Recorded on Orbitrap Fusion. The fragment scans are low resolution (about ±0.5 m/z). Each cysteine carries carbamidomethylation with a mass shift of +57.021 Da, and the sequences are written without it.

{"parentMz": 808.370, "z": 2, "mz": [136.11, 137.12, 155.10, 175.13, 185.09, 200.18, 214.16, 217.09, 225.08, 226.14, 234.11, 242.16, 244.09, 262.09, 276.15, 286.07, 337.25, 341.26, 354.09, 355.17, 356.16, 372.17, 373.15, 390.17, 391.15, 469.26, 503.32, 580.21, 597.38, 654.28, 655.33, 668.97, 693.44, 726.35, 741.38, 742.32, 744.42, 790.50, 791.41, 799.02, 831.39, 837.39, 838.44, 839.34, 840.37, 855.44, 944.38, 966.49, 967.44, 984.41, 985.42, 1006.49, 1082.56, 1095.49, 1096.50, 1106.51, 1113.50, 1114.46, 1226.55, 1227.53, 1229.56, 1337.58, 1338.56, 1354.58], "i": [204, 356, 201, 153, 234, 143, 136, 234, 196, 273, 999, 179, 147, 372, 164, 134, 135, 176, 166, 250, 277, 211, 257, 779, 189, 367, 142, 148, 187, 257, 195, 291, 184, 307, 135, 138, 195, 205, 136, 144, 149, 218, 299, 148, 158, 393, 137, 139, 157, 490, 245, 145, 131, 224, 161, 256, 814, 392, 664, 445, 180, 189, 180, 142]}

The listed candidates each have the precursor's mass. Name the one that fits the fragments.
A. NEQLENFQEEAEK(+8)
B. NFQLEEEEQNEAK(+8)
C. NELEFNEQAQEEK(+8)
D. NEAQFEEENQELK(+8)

It's B: NFQLEEEEQNEAK(+8). b and y ions matched: 5 for A, 14 for B, 2 for C and 2 for D.

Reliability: firm, 99%
Annotated peaks:
155.10 y1
226.14 y2
355.17 y3
469.26 y4
597.38 y5
726.35 y6
855.44 y7
984.41 y8
1113.50 y9
1226.55 y10
1354.58 y11
262.09 b2
390.17 b3
503.32 b4
137.12 y1-H2O
837.39 y7-H2O
967.44 y8-NH3
1095.49 y9-H2O
1337.58 y11-NH3
244.09 b2-H2O
372.17 b3-H2O
373.15 b3-NH3
234.11 a2
391.15 b3 M+1
985.42 y8 M+1
1096.50 y9-H2O M+1
1114.46 y9 M+1
1227.53 y10 M+1
1338.56 y11-NH3 M+1